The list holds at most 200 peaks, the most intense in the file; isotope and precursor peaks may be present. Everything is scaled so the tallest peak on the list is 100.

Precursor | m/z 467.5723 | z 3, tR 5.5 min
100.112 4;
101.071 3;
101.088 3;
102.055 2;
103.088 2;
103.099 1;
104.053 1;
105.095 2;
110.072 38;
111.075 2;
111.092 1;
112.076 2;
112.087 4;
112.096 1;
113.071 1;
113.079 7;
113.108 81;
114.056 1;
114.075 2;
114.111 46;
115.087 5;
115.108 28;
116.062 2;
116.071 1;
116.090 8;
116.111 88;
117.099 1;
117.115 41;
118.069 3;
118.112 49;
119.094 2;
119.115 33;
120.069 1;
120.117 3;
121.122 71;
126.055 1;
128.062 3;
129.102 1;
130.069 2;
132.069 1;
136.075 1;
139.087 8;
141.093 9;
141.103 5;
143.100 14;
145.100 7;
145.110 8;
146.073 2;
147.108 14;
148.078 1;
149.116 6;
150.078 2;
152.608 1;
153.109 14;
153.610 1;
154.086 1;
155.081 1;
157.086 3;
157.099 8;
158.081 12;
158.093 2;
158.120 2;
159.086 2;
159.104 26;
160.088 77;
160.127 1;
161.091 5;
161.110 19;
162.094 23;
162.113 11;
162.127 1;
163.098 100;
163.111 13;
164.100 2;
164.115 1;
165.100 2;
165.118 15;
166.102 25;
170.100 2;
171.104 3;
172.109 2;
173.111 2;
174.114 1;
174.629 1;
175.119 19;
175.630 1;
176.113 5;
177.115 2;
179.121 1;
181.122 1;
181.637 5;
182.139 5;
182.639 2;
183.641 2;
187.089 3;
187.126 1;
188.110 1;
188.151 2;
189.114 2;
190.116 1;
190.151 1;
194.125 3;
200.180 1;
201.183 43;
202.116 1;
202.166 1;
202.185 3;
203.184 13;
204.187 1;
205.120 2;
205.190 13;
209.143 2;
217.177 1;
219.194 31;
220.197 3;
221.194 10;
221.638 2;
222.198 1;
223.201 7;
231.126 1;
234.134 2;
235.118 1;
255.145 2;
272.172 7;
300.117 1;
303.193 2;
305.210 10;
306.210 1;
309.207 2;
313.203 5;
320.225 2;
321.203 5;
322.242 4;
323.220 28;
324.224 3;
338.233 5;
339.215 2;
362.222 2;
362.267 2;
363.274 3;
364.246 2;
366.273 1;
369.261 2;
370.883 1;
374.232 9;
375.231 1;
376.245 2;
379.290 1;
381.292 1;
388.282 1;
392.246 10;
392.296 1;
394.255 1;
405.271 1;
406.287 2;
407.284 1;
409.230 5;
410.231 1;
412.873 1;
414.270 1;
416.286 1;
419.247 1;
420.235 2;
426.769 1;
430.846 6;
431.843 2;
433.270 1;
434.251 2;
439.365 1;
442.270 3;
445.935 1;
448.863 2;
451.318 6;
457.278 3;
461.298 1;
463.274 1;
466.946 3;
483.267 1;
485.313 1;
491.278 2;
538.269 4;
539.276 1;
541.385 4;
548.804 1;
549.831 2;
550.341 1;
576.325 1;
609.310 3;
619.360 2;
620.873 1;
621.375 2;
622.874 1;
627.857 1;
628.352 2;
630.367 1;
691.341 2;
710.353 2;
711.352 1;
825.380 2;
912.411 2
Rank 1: [iTRAQ8plex]-SPSDTAEHPR, probability 90%
Modifications: an iTRAQ 8-plex tag on the N-terminus
Elemental formula: C51[13C]7H93N18[15N]O21
Matched intensity: 40%
Cleavages seen: 9 of 9
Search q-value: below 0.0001
Peak assignments: 175.119 y1, 272.172 y2, 409.230 y3, 205.120 y3^2, 538.269 y4, 609.310 y5, 710.353 y6, 825.380 y7, 912.411 y8, 392.246 b1, 576.325 b3, 158.093 y1-NH3, 255.145 y2-NH3, 364.246 a1, 461.298 a2, 102.055 E immonium, 110.072 H immonium, 112.087 R-NH3 immonium, 305.210 tag ion, 113.108 tag reporter, 114.111 tag reporter, 115.108 tag reporter, 116.111 tag reporter, 117.115 tag reporter, 118.112 tag reporter, 119.115 tag reporter, 120.117 tag reporter, 121.122 tag reporter, 111.075 H immonium isotope, 306.210 tag ion isotope, 410.231 y3 isotope, 539.276 y4 isotope, 711.352 y6 isotope

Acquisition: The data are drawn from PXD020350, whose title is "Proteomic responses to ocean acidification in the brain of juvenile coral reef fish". In terms of species, the sample is from Acanthochromis polyacanthus. Experimental condition: material: whole brain; time: juvenile, 5 weeks old; extract: protein, tryptic peptides, SCX fractionated; mixed channels: control and elevated CO2 (short-term, long-term, inter-generational) for sensitive and tolerant parental phenotypes. The protease used was trypsin. The measurements were made on Q Exactive HF.